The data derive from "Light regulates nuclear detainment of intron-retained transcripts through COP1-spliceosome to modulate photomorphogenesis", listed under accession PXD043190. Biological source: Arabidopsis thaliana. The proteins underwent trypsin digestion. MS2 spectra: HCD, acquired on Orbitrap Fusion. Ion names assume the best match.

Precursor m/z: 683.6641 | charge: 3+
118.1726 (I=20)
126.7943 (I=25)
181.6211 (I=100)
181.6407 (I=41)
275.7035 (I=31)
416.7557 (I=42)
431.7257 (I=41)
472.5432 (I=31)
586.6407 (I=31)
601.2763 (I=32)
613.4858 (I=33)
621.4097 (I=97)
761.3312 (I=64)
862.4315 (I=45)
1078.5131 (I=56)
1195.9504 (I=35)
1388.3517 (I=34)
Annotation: 862.4315 (y7); 431.7257 (y7++); 1078.5131 (y9); 761.3312 (b7)
Rank 1: DSDSIKDPISEPSWFTPK
Confidence: uncertain